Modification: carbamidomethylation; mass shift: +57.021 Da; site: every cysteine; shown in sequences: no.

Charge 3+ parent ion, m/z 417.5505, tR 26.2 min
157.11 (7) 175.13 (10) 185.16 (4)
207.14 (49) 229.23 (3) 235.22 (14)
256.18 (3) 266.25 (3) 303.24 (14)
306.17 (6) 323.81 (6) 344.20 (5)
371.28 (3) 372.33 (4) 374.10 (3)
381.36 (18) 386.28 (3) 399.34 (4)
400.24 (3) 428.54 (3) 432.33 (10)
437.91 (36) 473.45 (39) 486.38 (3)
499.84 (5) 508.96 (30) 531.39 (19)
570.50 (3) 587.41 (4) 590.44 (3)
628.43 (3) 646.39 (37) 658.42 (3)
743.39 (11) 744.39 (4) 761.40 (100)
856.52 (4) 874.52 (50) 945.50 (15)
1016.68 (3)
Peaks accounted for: 175.13 is y1 | 303.24 is y2 | 432.33 is y3 | 531.39 is y4 | 266.25 is y4 2+ | 646.39 is y5 | 323.81 is y5 2+ | 761.40 is y6 | 381.36 is y6 2+ | 874.52 is y7 | 437.91 is y7 2+ | 945.50 is y8 | 473.45 is y8 2+ | 1016.68 is y9 | 508.96 is y9 2+ | 590.44 is y10 2+ | 235.22 is b2 | 306.17 is b3 | 157.11 is y1-H2O | 628.43 is y5-H2O | 743.39 is y6-H2O | 372.33 is y6-H2O 2+ | 856.52 is y7-H2O | 499.84 is y9-H2O 2+ | 207.14 is a2
Candidate sequences:
* AYAALDDVEKR (secure, 99%)
Molecular formula: C54H87N15O19
Monoisotopic mass: 1249.6303 Da
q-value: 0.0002
Measured neutral mass: 1249.630 Da

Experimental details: Recorded for this sample: run type: fraction series; organism: Candidatus Nanohaloarchaeum antarcticus with Halorubrum lacusprofundi (enrichment co-culture); material: cells (whole cell protein extract); extract: SDS-PAGE gel slice, in-gel trypsin digest; fraction: gel slice 95-175 kDa. Digest: trypsin. The data come from Orbitrap Fusion Lumos. Fragment tolerance: 0.5 m/z.